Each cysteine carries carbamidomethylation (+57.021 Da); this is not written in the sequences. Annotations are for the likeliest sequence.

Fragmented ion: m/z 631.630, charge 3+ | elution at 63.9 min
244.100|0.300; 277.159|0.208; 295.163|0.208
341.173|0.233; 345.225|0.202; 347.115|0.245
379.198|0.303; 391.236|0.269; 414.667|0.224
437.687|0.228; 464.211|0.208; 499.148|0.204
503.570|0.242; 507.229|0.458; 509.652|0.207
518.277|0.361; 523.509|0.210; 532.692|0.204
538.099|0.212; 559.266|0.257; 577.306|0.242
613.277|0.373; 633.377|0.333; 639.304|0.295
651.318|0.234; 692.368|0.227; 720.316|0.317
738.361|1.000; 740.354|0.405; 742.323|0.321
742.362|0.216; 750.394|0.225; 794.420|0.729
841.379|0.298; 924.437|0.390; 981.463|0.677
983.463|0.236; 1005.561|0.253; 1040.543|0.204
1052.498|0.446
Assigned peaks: y4 at 518.277 | y5²⁺ +Y at 341.173 | y6 +G at 738.361 | y7 +W at 924.437 | y8 +G at 981.463 | y9 +A at 1052.498 | b6 at 742.323 | b4-NH3 at 379.198 | ICWV internal at 559.266
Proposed peptide: GPQICWVAGWGYIEEK 0.90
Modifications: only the fixed ones; Chemical formula: C88H125N21O24S; Calculated mass: 1891.8927 Da; Backbone bonds with an ion: 7 of 15; Stretches of unproven order: G1-W6, I13-K16

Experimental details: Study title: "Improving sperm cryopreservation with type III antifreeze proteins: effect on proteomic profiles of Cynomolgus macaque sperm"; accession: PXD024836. Sample details: organism: Macaca fascicularis; material: sperm. The digestion used trypsin. Acquired on timsTOF Pro.